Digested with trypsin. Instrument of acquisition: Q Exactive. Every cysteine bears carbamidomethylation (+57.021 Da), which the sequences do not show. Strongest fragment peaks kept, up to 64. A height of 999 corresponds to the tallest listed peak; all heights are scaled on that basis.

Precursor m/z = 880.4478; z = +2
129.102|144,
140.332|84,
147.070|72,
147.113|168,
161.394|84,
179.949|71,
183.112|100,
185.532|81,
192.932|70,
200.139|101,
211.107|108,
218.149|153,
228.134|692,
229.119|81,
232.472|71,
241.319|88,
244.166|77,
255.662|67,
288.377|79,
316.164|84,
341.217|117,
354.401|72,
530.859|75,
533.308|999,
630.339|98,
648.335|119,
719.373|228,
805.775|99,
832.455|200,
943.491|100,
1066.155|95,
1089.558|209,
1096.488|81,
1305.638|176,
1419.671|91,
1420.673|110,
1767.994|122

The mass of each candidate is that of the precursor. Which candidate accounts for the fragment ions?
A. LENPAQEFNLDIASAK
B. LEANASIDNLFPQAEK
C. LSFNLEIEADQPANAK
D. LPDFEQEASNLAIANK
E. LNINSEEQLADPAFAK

Pick E, LNINSEEQLADPAFAK.

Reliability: 99%
Explained peaks:
mz,ion
147.11,y1
218.15,y2
533.31,y5
648.34,y6
719.37,y7
832.46,y8
1089.56,y10
1305.64,y12
1419.67,y13
228.13,b2
341.22,b3
129.10,y1-H2O
943.49,y9-NH3
211.11,b2-NH3
200.14,a2
316.16,internal PAF
1420.67,y13 iso1